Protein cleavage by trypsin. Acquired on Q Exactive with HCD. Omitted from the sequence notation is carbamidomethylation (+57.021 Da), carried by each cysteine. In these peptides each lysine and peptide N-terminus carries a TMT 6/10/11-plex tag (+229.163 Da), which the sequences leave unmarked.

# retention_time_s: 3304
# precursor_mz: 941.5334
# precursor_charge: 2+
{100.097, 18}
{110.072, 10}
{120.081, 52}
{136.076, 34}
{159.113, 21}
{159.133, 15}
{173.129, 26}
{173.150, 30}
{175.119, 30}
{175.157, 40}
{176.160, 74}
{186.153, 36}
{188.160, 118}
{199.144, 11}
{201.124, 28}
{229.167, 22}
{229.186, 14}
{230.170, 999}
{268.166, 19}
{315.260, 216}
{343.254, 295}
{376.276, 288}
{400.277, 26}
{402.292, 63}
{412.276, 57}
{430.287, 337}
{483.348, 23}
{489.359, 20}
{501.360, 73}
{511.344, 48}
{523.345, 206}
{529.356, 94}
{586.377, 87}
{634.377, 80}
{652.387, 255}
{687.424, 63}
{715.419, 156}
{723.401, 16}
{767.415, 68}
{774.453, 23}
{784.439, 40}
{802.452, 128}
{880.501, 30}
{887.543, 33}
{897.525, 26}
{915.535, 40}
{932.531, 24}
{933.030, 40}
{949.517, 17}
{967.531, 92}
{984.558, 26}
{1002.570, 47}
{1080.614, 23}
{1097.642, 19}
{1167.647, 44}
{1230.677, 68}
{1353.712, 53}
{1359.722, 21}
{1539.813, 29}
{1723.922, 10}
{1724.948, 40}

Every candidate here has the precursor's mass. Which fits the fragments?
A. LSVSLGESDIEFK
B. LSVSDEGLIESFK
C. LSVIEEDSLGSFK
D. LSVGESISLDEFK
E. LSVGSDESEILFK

The answer is LSVGESISLDEFK, option D.

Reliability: almost certain
Annotated peaks: imm(F) at 120.081; internal SI-CO at 173.129; internal SI at 201.124; intact tag at 230.170; a1 at 315.260; b1 at 343.254; y1 at 376.276; a2 at 402.292; b2-H2O at 412.276; b2 at 430.287; a3 at 501.360; b3-H2O at 511.344; y2 at 523.345; b3 at 529.356; b4 at 586.377; y3-H2O at 634.377; y3 at 652.387; a5 at 687.424; b5 at 715.419; y4 at 767.415; a6 at 774.453; b6-H2O at 784.439; b6 at 802.452; y5 at 880.501; a7 at 887.543; b7-H2O at 897.525; b7 at 915.535; prec-H2O^2+ at 932.531; prec-H2O^2+ iso1 at 933.030; y6-H2O at 949.517; y6 at 967.531; b8-H2O at 984.558; b8 at 1002.570; y7 at 1080.614; b9-H2O at 1097.642; y8 at 1167.647; b10 at 1230.677; y10 at 1353.712; b11 at 1359.722; y12 at 1539.813